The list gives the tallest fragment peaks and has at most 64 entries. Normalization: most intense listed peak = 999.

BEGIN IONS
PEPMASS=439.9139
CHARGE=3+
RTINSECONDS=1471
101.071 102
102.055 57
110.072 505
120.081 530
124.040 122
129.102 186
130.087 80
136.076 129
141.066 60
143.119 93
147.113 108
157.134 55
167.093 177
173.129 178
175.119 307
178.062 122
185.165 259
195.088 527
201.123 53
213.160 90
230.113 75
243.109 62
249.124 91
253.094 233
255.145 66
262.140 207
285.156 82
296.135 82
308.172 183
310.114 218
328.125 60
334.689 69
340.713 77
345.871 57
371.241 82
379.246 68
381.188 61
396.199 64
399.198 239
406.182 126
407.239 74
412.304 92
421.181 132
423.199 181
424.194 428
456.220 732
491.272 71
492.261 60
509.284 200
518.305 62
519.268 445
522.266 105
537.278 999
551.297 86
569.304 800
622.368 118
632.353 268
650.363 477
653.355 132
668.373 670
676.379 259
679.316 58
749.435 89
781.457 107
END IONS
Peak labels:
m/z 537.28: b6
m/z 569.30: y5
m/z 456.22: y4
m/z 668.37: y6
m/z 195.09: b2
m/z 110.07: H immonium
m/z 650.36: b7
m/z 519.27: b6-H2O
m/z 424.19: b5
m/z 632.35: b7-H2O
m/z 185.17: int(IV-CO)
m/z 399.20: y3
m/z 253.09: int(HD)
m/z 310.11: int(GHD)
m/z 262.14: y2
m/z 509.28: a6
m/z 129.10: y1-H2O
m/z 308.17: int(LGH)
m/z 423.20: int(LGHD)
m/z 167.09: a2
m/z 406.18: b5-H2O
m/z 622.37: a7
m/z 147.11: y1
m/z 781.46: y7
m/z 213.16: int(IV)
m/z 749.44: b8
m/z 551.30: y5-H2O
m/z 296.14: b3
m/z 285.16: y5(2+)
m/z 130.09: y1-NH3
m/z 230.11: int(TGA)
m/z 407.24: int(VLGH)
m/z 334.69: y6(2+)
m/z 396.20: a5
m/z 381.19: y3-H2O
Putative peptide: GHTGALIVLGHDK
Est. probability: 99%
Modifications: none
Calculated monoisotopic mass: 1316.7201 Da
Precursor error: -0.2 ppm
Source protein: DNA integrity scanning protein DisA (disA, Q0RBN2)
Residues: 33-45
Residues whose order the peaks leave open: G1-H2, G4-A5

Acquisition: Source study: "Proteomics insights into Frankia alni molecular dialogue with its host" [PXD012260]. The sample material stems from Frankia alni ACN14a. The sample: strain: ACN14a. Enzyme: trypsin. Note that the instrument was Q Exactive.